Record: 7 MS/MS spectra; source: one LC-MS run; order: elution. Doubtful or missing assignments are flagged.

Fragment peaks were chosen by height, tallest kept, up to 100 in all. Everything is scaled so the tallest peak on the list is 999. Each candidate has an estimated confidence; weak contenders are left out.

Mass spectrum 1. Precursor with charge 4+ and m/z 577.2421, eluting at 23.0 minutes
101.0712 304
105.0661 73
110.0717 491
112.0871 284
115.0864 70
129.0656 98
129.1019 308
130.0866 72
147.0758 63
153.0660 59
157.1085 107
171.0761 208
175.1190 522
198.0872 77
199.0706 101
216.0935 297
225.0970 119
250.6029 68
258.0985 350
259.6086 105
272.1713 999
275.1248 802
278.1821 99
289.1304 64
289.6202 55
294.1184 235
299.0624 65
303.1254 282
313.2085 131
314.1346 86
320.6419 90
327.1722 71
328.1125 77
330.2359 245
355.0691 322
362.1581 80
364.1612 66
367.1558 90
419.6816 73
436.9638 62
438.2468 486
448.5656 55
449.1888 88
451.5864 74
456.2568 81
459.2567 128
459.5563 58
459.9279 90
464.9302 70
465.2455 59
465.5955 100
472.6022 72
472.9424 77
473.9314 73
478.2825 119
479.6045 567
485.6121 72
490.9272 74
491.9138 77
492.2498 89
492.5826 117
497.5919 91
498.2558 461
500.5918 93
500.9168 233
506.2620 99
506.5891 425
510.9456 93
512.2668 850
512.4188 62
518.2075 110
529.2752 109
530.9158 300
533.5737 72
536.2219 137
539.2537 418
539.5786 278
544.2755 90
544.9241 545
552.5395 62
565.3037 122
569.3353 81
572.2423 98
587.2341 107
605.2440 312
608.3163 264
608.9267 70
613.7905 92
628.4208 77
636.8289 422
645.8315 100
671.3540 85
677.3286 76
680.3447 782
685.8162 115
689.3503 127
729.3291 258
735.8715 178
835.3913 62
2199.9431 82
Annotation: 175.1190 (y1), 272.1713 (y2), 536.2219 (y4), 275.1248 (b2), 362.1581 (b3), 449.1888 (b4), 225.0970 (b4++), 157.1085 (y1-H2O), 438.2468 (y4-H3PO4), 613.7905 (y10-H2O++), 645.8315 (y12-H3PO4++), 685.8162 (y12-H2O++), 689.3503 (y13-H3PO4++), 729.3291 (y13-H2O++), 216.0935 (b4-H2O++), 518.2075 (b5-H3PO4), 259.6086 (b5-H3PO4++), 605.2440 (b6-H3PO4), 303.1254 (b6-H3PO4++), 367.1558 (b7-H3PO4++), 101.0712 (immonium Q), 110.0717 (immonium H), 112.0871 (immonium R-NH3)
Candidate peptides:
- HHSSS[Phospho]SQSGSSIQRHSPS[Phospho]PR 0.55
- HHSSSSQSGSSIQRHS[Phospho]PS[Phospho]PR 0.10
- HHSS[Phospho]SSQSGSSIQRHSPS[Phospho]PR 0.10
Positional isomers that this scan does not fully resolve.

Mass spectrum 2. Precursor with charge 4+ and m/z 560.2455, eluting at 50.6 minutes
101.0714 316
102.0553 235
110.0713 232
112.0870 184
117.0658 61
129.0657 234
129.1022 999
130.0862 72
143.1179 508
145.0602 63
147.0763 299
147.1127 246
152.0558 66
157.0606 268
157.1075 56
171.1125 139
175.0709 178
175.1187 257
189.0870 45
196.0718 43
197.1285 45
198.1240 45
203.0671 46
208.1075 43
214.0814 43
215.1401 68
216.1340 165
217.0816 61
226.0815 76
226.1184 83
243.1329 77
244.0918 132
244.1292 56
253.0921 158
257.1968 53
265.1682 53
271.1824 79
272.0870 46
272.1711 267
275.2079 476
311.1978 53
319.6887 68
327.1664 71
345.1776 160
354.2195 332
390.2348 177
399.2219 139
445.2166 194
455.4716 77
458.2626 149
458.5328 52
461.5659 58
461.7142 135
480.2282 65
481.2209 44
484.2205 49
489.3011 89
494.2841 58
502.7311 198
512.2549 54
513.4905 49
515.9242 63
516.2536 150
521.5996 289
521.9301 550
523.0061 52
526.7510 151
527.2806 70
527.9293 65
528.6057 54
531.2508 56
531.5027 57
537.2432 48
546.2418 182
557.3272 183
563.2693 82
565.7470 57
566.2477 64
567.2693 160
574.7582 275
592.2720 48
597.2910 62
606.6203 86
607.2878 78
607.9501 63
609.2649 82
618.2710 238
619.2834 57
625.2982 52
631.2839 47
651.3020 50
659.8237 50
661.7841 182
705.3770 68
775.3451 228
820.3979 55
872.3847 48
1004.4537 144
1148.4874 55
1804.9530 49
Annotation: 147.1127 (y1), 275.2079 (y2), 390.2348 (y3), 489.3011 (y4), 705.3770 (y6), 820.3979 (y7), 216.1340 (b2), 345.1776 (b3), 458.2626 (b4), 557.3272 (b5), 129.1022 (y1-H2O), 130.0862 (y1-NH3), 257.1968 (y2-H2O), 445.2166 (y8-H3PO4++), 1004.4537 (y9-H3PO4), 502.7311 (y9-H3PO4++), 546.2418 (y10-H3PO4++), 574.7582 (y11-H3PO4++), 618.2710 (y12-H3PO4++), 661.7841 (y13-H3PO4++), 198.1240 (b2-H2O), 327.1664 (b3-H2O), 516.2536 (b11-H2O++), 102.0553 (immonium E)
Candidate peptides:
- SKELVSSSSSGSDS[Phospho]DSEVDKK 0.98

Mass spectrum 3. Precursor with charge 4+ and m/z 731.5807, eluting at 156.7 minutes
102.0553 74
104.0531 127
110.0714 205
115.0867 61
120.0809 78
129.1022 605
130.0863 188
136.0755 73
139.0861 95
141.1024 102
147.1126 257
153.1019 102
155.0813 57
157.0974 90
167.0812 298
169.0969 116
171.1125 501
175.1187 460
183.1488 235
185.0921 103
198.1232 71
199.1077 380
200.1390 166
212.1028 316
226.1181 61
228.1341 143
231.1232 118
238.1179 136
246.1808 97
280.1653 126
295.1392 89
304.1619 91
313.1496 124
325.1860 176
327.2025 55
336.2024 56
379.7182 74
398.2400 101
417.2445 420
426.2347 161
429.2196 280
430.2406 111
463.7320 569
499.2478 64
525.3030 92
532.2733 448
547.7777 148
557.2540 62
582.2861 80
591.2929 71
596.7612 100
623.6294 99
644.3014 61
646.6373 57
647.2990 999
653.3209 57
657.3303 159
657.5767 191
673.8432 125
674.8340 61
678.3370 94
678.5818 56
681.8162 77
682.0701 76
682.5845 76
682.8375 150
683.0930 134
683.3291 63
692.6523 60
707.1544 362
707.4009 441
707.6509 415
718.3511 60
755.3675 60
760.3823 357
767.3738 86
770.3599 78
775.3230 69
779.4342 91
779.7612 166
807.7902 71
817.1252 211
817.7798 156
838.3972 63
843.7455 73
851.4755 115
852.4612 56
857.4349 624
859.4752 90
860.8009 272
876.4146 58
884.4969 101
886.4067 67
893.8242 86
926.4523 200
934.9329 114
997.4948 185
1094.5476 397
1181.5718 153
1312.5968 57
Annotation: 175.1187 (y1), 304.1619 (y2), 417.2445 (y3), 532.2733 (y4), 647.2990 (y5), 760.3823 (y6), 857.4349 (y7), 429.2196 (y7++), 596.7612 (y10++), 199.1077 (b2), 313.1496 (b3), 426.2347 (b4), 525.3030 (b5), 327.2025 (b6++), 926.4523 (y8-H3PO4), 463.7320 (y8-H3PO4++), 997.4948 (y9-H3PO4), 499.2478 (y9-H3PO4++), 1094.5476 (y10-H3PO4), 547.7777 (y10-H3PO4++), 1181.5718 (y11-H3PO4), 591.2929 (y11-H3PO4++), 886.4067 (y16-H3PO4++), 934.9329 (y17-H3PO4++), 295.1392 (b3-H2O), 859.4752 (b8-H3PO4), 430.2406 (b8-H3PO4++), 171.1125 (a2), 398.2400 (a4), 141.1024 (int. PA-CO), 157.0974 (int. PS-CO), 167.0812 (int. PS-H2O), 169.0969 (int. PA), 185.0921 (int. PS), 200.1390 (int. NL-CO), 212.1028 (int. PN), 228.1341 (int. NL), 325.1860 (int. PNL), 557.2540 (int. PSEDK), 102.0553 (immonium E), 104.0531 (immonium M), 110.0714 (immonium H)
Candidate peptides:
- TPNLVKHS[Phospho]PSEDKMSPAS[Phospho]PIDDIER 0.98

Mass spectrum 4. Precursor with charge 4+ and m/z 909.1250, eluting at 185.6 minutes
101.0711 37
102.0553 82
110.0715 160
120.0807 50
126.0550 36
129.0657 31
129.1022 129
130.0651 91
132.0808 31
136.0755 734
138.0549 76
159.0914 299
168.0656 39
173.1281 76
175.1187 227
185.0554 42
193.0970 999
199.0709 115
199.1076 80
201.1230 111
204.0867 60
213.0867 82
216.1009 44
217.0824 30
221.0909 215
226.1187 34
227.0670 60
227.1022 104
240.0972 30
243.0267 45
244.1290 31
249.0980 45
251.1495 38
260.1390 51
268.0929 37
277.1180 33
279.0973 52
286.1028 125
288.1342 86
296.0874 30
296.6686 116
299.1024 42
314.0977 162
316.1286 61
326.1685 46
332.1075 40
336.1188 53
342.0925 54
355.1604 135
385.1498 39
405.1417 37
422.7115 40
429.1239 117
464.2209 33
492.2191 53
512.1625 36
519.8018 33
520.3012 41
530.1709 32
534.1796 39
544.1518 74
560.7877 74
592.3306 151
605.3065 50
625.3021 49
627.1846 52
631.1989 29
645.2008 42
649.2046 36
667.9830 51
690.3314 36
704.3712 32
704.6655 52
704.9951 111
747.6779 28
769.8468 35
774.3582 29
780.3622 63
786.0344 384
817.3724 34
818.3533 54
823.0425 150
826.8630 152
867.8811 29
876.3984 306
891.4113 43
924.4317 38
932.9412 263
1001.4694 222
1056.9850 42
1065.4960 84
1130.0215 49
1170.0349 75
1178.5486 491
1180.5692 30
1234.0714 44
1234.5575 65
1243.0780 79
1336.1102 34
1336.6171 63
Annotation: 175.1187 (y1), 592.3306 (y4), 296.6686 (y4++), 422.7115 (y6++), 560.7877 (y8++), 625.3021 (y9++), 769.8468 (y11++), 826.8630 (y12++), 876.3984 (y13++), 932.9412 (y14++), 1001.4694 (y15++), 667.9830 (y15+++), 1065.4960 (y16++), 1130.0215 (y17++), 1178.5486 (y18++), 786.0344 (y18+++), 1243.0780 (y19++), 1336.1102 (y20++), 221.0909 (b2), 336.1188 (b3), 690.3314 (y5-NH3), 818.3533 (y12-NH3++), 867.8811 (y13-NH3++), 924.4317 (y14-NH3++), 1056.9850 (y16-NH3++), 1170.0349 (y18-NH3++), 1234.0714 (y19-H2O++), 1234.5575 (y19-NH3++), 405.1417 (b4-H3PO4), 534.1796 (b5-H3PO4), 649.2046 (b6-H3PO4), 193.0970 (a2), 199.0709 (int. DT-H2O), 199.1076 (int. EP-CO), 217.0824 (int. DT), 227.1022 (int. EP), 251.1495 (int. HL), 260.1390 (int. TW-CO), 279.0973 (int. YD), 288.1342 (int. TW), 314.0977 (int. DDT-H2O), 316.1286 (int. WE), 332.1075 (int. DDT), 355.1604 (int. PEQ), 492.2191 (int. PEQH), 605.3065 (int. PEQHL), 704.3712 (int. PEQHLV), 101.0711 (immonium Q), 102.0553 (immonium E), 110.0715 (immonium H), 120.0807 (immonium F), 136.0755 (immonium Y), 159.0914 (immonium W), 1336.6171 (y20++ isotope)
Candidate peptides:
- GYDS[Phospho]EDDTWEPEQHLVNC[Carbamidomethyl]EEYIHDFNRR 0.75
- GYDSEDDT[Phospho]WEPEQHLVNC[Carbamidomethyl]EEYIHDFNRR 0.25
Positional isomers that this scan does not fully resolve.

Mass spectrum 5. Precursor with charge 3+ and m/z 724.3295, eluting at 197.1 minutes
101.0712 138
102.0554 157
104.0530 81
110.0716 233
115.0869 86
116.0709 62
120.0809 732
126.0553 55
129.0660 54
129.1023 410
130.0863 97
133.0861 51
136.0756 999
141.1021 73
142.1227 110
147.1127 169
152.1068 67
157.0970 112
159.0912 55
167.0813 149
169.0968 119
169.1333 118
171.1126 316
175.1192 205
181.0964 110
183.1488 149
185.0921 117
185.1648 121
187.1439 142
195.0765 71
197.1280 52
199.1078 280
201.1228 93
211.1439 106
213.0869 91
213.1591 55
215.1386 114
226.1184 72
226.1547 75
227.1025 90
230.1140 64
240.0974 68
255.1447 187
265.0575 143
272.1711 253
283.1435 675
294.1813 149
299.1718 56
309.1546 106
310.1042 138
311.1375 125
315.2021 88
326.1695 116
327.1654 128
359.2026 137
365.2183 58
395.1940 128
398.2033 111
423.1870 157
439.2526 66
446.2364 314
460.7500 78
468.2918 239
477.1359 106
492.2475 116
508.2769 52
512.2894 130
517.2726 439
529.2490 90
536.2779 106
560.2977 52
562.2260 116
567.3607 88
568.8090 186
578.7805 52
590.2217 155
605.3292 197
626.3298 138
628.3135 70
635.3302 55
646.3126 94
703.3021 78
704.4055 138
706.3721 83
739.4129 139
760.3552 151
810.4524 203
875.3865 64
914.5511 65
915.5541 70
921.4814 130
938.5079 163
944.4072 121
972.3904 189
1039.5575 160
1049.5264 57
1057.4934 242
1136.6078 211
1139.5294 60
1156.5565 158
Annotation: 175.1192 (y1), 272.1711 (y2), 359.2026 (y3), 446.2364 (y4), 517.2726 (y5), 646.3126 (y6), 760.3552 (y7), 875.3865 (y8), 215.1386 (b2), 255.1447 (y2-NH3), 628.3135 (y6-H2O), 944.4072 (y9-H3PO4), 1057.4934 (y10-H3PO4), 529.2490 (y10-H3PO4++), 1156.5565 (y11-H3PO4), 578.7805 (y11-H3PO4++), 635.3302 (y12-H3PO4++), 197.1280 (b2-H2O), 294.1813 (b3-H2O), 706.3721 (b7-H3PO4), 187.1439 (a2), 326.1695 (int. PDI), 439.2526 (int. PDII), 477.1359 (int. PS[Phospho]PD), 590.2217 (int. PS[Phospho]PDI), 703.3021 (int. PS[Phospho]PDII), 102.0554 (immonium E)
Candidate peptides:
- LTPS[Phospho]PDIIVLS[Phospho]DNEASSPR 0.85
- LT[Phospho]PSPDIIVLS[Phospho]DNEASSPR 0.15
Positional isomers that this scan does not fully resolve.

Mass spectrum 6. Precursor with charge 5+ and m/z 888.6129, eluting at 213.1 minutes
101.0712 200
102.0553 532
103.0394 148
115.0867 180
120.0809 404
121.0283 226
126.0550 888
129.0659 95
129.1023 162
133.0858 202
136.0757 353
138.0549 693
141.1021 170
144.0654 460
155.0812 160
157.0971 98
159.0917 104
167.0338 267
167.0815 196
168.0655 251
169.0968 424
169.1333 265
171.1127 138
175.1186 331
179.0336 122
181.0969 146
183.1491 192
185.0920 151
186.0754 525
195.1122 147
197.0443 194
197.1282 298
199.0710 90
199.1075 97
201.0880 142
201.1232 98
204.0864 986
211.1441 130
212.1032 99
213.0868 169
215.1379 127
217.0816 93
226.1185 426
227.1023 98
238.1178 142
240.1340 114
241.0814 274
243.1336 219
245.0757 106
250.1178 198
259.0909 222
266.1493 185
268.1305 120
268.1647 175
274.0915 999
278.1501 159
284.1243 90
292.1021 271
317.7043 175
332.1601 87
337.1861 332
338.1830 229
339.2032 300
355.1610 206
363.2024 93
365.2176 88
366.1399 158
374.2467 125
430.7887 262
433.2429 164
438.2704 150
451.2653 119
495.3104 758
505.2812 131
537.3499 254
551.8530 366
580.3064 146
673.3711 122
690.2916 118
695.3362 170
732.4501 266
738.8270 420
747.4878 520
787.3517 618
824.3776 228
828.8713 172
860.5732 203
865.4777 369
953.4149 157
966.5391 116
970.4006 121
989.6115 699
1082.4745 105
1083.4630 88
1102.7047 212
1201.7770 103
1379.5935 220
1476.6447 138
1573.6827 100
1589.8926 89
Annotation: 175.1186 (y1), 338.1830 (y2), 451.2653 (y3), 580.3064 (y4), 695.3362 (y5), 824.3776 (y6), 953.4149 (y7), 1082.4745 (y8), 1379.5935 (y11), 690.2916 (y11++), 1476.6447 (y12), 738.8270 (y12++), 1573.6827 (y13), 787.3517 (y13++), 537.3499 (b5), 317.7043 (b6++), 747.4878 (b7), 374.2467 (b7++), 860.5732 (b8), 430.7887 (b8++), 989.6115 (b9), 495.3104 (b9++), 1102.7047 (b10), 551.8530 (b10++), 1201.7770 (b11), 828.8713 (y14-H3PO4++), 266.1493 (int. PPA), 268.1647 (int. PAV), 363.2024 (int. PPPA), 102.0553 (immonium E), 136.0757 (immonium Y)
Candidate peptides:
- RPAVLPLLELVGES[Phospho]GNNTSTDGSLPST[Phospho]PPPAEEEEDELYR 0.15
- RPAVLPLLELVGESGNNTS[Phospho]TDGSLPST[Phospho]PPPAEEEEDELYR 0.10
- RPAVLPLLELVGESGNNTSTDGS[Phospho]LPST[Phospho]PPPAEEEEDELYR 0.10
- RPAVLPLLELVGESGNNT[Phospho]STDGSLPST[Phospho]PPPAEEEEDELYR 0.05
Positional isomers that this scan does not fully resolve.

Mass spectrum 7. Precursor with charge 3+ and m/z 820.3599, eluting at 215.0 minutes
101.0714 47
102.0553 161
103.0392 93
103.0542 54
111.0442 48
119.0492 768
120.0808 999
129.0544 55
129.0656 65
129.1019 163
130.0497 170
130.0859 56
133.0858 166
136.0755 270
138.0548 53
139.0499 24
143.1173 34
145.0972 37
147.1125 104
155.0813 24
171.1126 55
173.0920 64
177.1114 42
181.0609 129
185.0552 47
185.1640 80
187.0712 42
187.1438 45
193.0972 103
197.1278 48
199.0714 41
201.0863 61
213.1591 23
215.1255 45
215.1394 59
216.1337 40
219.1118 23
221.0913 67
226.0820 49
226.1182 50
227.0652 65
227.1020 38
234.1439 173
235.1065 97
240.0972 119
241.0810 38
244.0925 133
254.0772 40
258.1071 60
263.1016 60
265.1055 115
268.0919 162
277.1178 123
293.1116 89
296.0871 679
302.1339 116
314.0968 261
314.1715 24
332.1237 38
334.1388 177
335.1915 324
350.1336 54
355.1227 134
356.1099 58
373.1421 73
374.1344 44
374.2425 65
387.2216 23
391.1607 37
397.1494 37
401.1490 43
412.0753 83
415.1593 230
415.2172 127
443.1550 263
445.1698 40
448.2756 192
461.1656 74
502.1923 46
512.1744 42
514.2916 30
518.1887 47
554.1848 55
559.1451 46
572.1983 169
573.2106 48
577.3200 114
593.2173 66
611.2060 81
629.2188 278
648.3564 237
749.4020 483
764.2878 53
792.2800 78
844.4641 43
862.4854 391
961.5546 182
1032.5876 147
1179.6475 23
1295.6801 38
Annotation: 147.1125 (y1), 234.1439 (y2), 335.1915 (y3), 448.2756 (y4), 577.3200 (y5), 648.3564 (y6), 749.4020 (y7), 862.4854 (y8), 961.5546 (y9), 1032.5876 (y10), 130.0497 (b1), 412.0753 (b3), 559.1451 (b4), 129.1019 (y1-H2O), 130.0859 (y1-NH3), 216.1337 (y2-H2O), 199.0714 (b2-H3PO4), 314.0968 (b3-H3PO4), 461.1656 (b4-H3PO4), 102.0553 (a1), 302.1339 (int. TAE), 314.1715 (int. AEI), 332.1237 (int. EGY-H2O), 334.1388 (int. FEG), 350.1336 (int. EGY), 391.1607 (int. QDF), 415.2172 (int. LTAE), 101.0714 (immonium Q), 120.0808 (immonium F), 136.0755 (immonium Y)
Candidate peptides:
- [Acetyl]-SS[Phospho]DFEGYEQDFAVLTAEITSK 0.80
- [Acetyl]-S[Phospho]SDFEGYEQDFAVLTAEITSK 0.20
Positional isomers that this scan does not fully resolve.

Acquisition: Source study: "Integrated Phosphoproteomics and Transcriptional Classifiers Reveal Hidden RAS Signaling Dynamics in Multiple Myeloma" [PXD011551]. Source species: Homo sapiens. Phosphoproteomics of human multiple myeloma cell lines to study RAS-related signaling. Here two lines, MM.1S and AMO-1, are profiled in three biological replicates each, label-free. Experimental condition: health: multiple myeloma; strain: AMO-1; extract: phosphopeptide enrichment (Fe3+-IMAC). Proteins were subjected to digestion with trypsin. Acquisition: HCD on Q Exactive Plus.